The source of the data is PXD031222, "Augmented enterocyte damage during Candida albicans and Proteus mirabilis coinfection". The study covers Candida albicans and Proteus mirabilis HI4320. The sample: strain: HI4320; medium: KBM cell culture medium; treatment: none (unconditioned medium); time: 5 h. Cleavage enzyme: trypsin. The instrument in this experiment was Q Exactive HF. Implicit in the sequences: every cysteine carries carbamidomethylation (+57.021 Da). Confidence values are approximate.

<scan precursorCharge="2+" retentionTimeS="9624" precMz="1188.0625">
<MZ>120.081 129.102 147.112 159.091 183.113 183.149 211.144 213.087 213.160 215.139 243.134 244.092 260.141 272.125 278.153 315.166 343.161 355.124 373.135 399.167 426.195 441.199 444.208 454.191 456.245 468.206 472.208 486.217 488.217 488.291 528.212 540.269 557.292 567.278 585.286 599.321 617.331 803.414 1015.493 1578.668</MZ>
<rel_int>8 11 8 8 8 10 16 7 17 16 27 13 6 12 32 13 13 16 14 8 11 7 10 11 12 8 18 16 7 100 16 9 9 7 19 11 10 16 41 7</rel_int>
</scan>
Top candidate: IEAGDVLVTDMTDPDWEPIMK, 99%
Chemical formula: C104H163N23O36S2; Mass error: +1.3 ppm; Organism: Proteus mirabilis; Residues whose order the peaks leave open: I1-E2, A3-D5, L7-V8, T9-D13, P14-D15, P18-I19
Interpreted peaks: y1-H2O (129.102), y1 (147.112), W immonium (159.091), internal-PI-CO (183.149), internal-PI (211.144), internal-DP (213.087), internal-VL (213.160), a2 (215.139), b2 (243.134), internal-AGD (244.092), y2-H2O (260.141), internal-GDV (272.125), y2 (278.153), internal-AGDV (343.161), internal-EAGD (373.135), internal-PDW (399.167), b5-H2O (468.206), b5 (486.217), y4 (488.291), internal-PDWE (528.212), a6 (557.292), b6-H2O (567.278), b6 (585.286), y5-H2O (599.321), y5 (617.331), y6 (803.414), y8 (1015.493), y13 (1578.668)